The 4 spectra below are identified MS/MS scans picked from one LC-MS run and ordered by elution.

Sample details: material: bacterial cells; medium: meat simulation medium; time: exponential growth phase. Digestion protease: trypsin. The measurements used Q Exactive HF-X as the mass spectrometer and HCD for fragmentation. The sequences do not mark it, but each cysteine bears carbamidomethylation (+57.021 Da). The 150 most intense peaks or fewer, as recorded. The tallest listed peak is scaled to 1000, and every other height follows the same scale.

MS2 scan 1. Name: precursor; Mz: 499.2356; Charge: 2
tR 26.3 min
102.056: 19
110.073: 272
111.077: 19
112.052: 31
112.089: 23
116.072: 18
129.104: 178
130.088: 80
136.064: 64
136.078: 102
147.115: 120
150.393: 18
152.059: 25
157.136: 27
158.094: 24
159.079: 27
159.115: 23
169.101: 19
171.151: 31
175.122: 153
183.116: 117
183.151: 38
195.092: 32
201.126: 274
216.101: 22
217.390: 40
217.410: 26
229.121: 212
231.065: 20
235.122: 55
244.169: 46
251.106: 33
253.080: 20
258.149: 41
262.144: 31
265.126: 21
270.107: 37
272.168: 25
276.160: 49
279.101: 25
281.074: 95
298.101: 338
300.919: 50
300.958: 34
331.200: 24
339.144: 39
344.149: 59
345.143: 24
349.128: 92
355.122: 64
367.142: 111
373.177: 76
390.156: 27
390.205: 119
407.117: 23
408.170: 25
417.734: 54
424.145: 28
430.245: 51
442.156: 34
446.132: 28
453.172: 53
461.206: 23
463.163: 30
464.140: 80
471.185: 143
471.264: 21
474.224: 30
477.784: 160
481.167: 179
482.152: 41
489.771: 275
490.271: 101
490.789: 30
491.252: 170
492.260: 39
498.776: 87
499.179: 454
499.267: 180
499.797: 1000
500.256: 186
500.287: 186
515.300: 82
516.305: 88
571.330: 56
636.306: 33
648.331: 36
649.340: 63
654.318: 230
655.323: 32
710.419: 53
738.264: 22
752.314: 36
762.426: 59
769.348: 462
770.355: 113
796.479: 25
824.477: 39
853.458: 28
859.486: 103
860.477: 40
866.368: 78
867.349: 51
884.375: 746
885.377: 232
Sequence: IDDYTNEK - 99%
Cleavages seen: 7 of 7 | Protein's organism: Carnobacterium maltaromaticum | Observed mass: 996.457 Da
Explained peaks:
884.38: y7
769.35: y6
201.13: a2
885.38: y7 M+1
654.32: y5
229.12: b2
129.10: y1-H2O
491.25: y4
147.12: y1
390.21: y3
770.36: y6 M+1
136.08: imm Y
130.09: y1-NH3
866.37: y7-H2O
373.18: y3-NH3
344.15: b3
867.35: y7-NH3
276.16: y2
258.15: y2-H2O
492.26: y4 M+1
752.31: y6-NH3
636.31: y5-H2O
251.11: int. DY-CO
655.32: y5 M+1
474.22: y4-NH3
279.10: int. DY
345.14: int. TNE
216.10: int. TN
231.07: int. DD
102.06: imm E

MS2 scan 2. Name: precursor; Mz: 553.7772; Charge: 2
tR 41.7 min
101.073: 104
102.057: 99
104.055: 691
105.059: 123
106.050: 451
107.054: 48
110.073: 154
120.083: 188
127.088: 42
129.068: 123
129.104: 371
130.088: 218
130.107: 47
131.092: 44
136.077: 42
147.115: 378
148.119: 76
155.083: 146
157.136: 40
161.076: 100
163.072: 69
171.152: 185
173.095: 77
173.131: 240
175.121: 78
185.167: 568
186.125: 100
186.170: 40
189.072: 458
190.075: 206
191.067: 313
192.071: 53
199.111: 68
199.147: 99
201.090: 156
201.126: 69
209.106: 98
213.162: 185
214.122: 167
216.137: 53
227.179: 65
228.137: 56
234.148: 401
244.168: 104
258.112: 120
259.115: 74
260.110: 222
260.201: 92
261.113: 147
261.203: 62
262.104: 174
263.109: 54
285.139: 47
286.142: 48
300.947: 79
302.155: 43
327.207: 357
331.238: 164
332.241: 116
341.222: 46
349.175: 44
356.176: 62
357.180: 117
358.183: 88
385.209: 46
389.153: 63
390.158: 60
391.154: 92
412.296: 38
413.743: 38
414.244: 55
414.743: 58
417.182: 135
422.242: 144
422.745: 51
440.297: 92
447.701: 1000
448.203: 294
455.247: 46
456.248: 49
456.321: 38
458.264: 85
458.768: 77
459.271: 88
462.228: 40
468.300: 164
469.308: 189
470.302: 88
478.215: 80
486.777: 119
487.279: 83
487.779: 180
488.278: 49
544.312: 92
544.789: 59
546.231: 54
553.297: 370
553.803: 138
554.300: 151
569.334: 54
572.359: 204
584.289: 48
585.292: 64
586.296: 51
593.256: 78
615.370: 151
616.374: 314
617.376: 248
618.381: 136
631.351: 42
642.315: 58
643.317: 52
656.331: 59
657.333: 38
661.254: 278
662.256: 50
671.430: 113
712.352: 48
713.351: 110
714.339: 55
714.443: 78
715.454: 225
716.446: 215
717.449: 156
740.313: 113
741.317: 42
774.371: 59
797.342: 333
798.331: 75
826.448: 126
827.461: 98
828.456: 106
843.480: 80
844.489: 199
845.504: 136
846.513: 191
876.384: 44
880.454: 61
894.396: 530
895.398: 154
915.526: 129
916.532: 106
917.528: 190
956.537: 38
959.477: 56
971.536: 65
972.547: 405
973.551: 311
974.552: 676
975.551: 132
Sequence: VLPGFDEDSK - 99%
Cleavages seen: 6 of 9 | Protein's organism: Carnobacterium maltaromaticum | Observed mass: 1105.540 Da
Explained peaks:
447.70: y8++
185.17: a2
894.40: y8
234.15: y2
147.12: y1
129.10: y1-H2O
797.34: y7
448.20: y8++ M+1
661.25: int. PGFDED
130.09: y1-NH3
120.08: imm F
213.16: b2
895.40: y8 M+1
417.18: int. PGFD
740.31: y6
102.06: imm E
148.12: y1 M+1
546.23: int. PGFDE
216.14: y2-H2O
662.26: int. PGFDED M+1
130.11: y1-H2O M+1
131.09: y1-NH3 M+1
876.38: y8-H2O
349.18: y3
302.16: int. PGF
741.32: y6 M+1
186.17: a2 M+1

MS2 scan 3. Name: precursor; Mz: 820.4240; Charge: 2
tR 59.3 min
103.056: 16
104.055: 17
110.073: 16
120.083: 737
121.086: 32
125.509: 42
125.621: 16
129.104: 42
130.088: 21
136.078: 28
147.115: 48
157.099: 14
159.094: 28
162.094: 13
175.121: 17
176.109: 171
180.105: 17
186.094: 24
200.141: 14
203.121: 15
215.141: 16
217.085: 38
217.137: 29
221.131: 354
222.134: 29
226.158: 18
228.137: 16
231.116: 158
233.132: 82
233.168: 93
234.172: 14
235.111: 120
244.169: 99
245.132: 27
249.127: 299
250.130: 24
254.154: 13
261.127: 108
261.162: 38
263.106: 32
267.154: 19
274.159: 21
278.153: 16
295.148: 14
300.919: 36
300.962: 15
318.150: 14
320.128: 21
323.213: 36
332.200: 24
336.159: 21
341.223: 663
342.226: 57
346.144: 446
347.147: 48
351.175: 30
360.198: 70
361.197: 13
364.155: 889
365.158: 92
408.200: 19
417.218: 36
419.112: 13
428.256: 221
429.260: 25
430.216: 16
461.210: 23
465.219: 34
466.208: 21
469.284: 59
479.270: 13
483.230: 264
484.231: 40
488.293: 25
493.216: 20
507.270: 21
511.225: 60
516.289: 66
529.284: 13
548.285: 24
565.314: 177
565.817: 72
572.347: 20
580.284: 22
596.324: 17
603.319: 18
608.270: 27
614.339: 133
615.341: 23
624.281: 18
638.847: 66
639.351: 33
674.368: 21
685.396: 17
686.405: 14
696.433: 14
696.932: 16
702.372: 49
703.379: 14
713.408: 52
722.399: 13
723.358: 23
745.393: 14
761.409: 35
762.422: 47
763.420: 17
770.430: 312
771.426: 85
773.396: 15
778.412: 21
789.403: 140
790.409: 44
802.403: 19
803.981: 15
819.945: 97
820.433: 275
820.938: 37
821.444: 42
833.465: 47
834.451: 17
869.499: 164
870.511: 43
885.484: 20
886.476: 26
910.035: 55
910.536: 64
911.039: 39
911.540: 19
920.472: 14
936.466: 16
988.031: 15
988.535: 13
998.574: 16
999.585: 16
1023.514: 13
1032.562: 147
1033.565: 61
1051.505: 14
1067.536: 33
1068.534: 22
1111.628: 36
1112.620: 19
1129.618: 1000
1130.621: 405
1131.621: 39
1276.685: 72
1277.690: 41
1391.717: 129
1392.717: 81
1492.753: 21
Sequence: FTDFPYVGVWSPPK - 99%
Cleavages seen: 13 of 13 | Protein's organism: Carnobacterium maltaromaticum | Observed mass: 1638.833 Da
Explained peaks:
1129.62: y10
364.16: b3
120.08: imm F
341.22: y3
346.14: b3-H2O
1130.62: y10 M+1
221.13: a2
770.43: y7
249.13: b2
483.23: a4
428.26: y4
565.31: y10++
869.50: y8
231.12: b2-H2O
1032.56: y9
614.34: y5
1391.72: y12
235.11: int. DF-CO
261.13: int. PY
244.17: y2
365.16: b3 M+1
233.13: int. PY-CO
1392.72: y12 M+1
1276.69: y11
565.82: y10++ M+1
360.20: int. PYV
638.85: y11++
516.29: int. PYVGV
1033.57: y9 M+1
511.23: b4
342.23: y3 M+1
713.41: y6
702.37: int. PYVGVW
347.15: b3-H2O M+1
147.12: y1
129.10: y1-H2O
1277.69: y11 M+1
484.23: a4 M+1
1131.62: y10 M+2
217.09: int. TD
323.21: y3-H2O
417.22: int. PYVG
639.35: y11++ M+1
121.09: imm F M+1
263.11: int. DF
217.14: int. FP-CO
222.13: a2 M+1
159.09: imm W
136.08: imm Y
245.13: int. FP
429.26: y4 M+1
250.13: b2 M+1
461.21: int. TDFP
615.34: y5 M+1
336.16: a3
130.09: y1-NH3
507.27: int. FPYV
1492.75: y13
493.22: b4-H2O
408.20: int. FPY
226.16: y2-H2O
596.32: y5-H2O
430.22: int. GVWS
157.10: int. VG
703.38: int. PYVGVW M+1

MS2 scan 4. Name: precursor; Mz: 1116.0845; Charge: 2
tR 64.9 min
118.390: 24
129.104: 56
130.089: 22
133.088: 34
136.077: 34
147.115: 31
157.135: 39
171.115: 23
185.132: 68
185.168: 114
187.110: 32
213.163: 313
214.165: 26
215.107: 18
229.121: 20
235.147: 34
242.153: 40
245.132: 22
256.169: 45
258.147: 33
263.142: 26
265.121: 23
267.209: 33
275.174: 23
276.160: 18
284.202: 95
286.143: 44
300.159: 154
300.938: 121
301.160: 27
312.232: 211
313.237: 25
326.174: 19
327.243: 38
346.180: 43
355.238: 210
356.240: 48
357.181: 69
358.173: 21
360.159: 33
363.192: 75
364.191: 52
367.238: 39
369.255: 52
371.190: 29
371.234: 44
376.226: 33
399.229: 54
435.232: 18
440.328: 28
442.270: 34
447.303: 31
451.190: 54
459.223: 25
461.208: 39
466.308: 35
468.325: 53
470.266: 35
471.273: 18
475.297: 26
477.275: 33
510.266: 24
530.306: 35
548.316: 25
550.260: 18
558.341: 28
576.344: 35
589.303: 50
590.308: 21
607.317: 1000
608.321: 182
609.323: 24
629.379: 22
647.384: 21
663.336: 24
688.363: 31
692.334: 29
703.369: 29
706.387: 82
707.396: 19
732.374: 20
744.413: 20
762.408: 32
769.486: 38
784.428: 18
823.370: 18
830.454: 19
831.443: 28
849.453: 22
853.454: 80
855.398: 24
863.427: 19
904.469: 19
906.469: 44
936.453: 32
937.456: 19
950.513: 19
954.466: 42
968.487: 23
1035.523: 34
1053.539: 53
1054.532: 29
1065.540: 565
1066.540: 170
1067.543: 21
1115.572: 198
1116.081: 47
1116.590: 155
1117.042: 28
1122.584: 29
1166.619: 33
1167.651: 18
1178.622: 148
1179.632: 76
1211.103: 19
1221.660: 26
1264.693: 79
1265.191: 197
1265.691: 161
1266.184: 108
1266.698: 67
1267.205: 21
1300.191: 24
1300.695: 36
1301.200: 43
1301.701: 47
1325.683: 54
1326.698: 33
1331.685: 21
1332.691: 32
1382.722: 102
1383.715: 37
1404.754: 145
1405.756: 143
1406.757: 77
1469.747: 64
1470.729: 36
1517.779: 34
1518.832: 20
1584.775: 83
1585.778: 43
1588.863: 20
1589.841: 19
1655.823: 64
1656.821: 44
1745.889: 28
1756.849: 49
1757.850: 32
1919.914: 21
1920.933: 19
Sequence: VLVYTADSGFLPDFVPFSEK - 99%
Cleavages seen: 18 of 19 | Protein's organism: Carnobacterium maltaromaticum | Observed mass: 2230.154 Da
Explained peaks:
607.32: y5
1065.54: y9
213.16: b2
312.23: b3
608.32: y5 M+1
1066.54: y9 M+1
1178.62: y10
185.17: a2
1382.72: y12
1584.78: y14
706.39: y6
853.45: y7
1179.63: y10 M+1
363.19: y3
1655.82: y15
1469.75: y13
129.10: y1-H2O
451.19: int. YTAD
1325.68: y11
1053.54: b10
364.19: int. VYT
589.30: y5-H2O
1756.85: y16
1116.08: precursor++
1656.82: y15 M+1
906.47: b9
1585.78: y14 M+1
346.18: int. VYT-H2O
461.21: int. PFSE
1383.72: y12 M+1
576.34: b5
136.08: imm Y
235.15: int. VY-CO
1035.52: b10-H2O
258.15: y2-H2O
360.16: int. PDF
376.23: int. LVY
477.28: int. LVYT
1166.62: b11
762.41: b7
1757.85: y16 M+1
147.12: y1
688.36: y6-H2O
447.30: a4
558.34: b5-H2O
831.44: b8-H2O
475.30: b4
263.14: int. VY
214.17: b2 M+1
313.24: b3 M+1
609.32: y5 M+2
510.27: y4
968.49: y8
265.12: int. YT
629.38: b6-H2O
245.13: int. PF
849.45: b8
130.09: y1-NH3
647.38: b6
1067.54: y9 M+2
1919.91: y17
590.31: y5-H2O M+1
744.41: b7-H2O
1920.93: y17 M+1
326.17: int. LPD
707.40: y6 M+1
276.16: y2